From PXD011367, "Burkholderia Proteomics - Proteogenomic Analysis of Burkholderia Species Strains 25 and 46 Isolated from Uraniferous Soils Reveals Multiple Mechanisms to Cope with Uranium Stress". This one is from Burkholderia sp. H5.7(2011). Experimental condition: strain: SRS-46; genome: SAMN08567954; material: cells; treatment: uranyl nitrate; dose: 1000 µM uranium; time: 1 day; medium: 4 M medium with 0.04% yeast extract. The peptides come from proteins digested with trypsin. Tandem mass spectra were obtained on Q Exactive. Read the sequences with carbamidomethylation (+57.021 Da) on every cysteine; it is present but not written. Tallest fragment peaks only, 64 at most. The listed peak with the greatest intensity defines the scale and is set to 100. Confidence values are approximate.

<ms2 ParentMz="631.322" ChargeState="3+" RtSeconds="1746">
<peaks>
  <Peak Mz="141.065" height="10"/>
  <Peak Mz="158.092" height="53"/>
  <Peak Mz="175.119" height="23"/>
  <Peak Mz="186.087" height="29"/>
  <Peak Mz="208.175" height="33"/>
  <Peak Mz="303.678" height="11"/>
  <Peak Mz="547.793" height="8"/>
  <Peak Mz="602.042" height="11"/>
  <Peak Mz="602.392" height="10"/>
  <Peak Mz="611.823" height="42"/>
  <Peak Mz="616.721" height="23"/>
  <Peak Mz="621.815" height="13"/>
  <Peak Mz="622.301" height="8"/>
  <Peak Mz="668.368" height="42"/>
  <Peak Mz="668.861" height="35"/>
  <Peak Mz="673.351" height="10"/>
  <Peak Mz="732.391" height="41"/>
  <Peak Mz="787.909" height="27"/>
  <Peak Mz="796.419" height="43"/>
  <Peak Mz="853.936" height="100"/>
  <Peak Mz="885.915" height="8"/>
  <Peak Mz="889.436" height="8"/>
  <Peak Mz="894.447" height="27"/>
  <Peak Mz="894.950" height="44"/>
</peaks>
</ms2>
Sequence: NADQQLQQLQQRHER (secure)
Modifications: none | Theoretical neutral mass: 1890.9409 Da | Share of listed intensity explained: 62% | Backbone bonds with an ion: 7 of 14
Explained peaks:
m/z 158.09: a2
m/z 175.12: y1
m/z 186.09: b2
m/z 547.79: y8++
m/z 611.82: y9++
m/z 668.37: y10++
m/z 732.39: y11++
m/z 787.91: y12-NH3++
m/z 796.42: y12++
m/z 853.94: y13++